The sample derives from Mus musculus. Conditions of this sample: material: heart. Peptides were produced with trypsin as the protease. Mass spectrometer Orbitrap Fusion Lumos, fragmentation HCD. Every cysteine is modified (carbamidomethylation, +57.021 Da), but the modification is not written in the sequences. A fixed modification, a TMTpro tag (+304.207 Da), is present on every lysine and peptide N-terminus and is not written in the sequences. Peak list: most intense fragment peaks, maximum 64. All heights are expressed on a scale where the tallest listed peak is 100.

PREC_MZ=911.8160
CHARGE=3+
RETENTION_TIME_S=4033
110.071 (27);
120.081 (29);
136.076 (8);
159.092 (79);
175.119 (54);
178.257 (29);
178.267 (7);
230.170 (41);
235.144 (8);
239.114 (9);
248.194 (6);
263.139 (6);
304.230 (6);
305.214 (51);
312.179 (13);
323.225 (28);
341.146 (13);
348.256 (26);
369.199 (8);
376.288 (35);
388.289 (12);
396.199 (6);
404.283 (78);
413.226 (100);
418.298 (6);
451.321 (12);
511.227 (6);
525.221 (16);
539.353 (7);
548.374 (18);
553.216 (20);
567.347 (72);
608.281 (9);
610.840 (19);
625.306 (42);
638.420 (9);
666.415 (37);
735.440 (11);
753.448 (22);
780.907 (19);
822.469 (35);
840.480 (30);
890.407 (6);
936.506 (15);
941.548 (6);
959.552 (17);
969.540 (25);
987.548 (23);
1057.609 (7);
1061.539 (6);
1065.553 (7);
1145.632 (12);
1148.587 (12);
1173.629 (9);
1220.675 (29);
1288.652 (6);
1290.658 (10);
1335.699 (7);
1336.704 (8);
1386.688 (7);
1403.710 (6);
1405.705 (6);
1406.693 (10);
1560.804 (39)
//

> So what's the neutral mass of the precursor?
From (m/z − 1.00728) × 3 we get 2732.426 Da.

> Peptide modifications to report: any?
Modifications to report: none.

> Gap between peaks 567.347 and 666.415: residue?
Spacing 99.068 -> valine (V), residue mass 99.068.

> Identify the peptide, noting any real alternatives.
VYVSSFWPQDYKPDTHR
Probability: 99%

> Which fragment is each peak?
H immonium	110.07
F immonium	120.08
Y immonium	136.08
W immonium	159.09
y1	175.12
int. YV-CO	235.14
int. TH	239.11
int. YV	263.14
whole tag	305.21
y2	312.18
int. PQD	341.15
a1	376.29
y3-NH3	396.20
b1	404.28
y3	413.23
y4-NH3	511.23
a2	539.35
b2	567.35
y5-NH3	608.28
y7++	610.84
y5	625.31
a3	638.42
b3	666.42
b4-H2O	735.44
b4	753.45
y10++	780.91
b5-H2O	822.47
b5	840.48
int. PQDYK	936.51
a6	959.55
b6-H2O	969.54
b6	987.55
y6	1057.61
a7	1145.63
b7	1173.63
y7	1220.68
y8	1335.70
y8 iso1	1336.70
y10	1560.80

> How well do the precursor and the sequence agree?
Against the calculated m/z of 911.8142, the error is +2.0 ppm.

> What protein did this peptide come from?
Sarcalumenin (Srl, Q7TQ48), residues 287 to 303.

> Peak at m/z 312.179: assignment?
m/z 312.179 is due to y2, that is, the last 2 residues (HR), charge 1+.

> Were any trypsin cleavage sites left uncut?
Zero missed sites.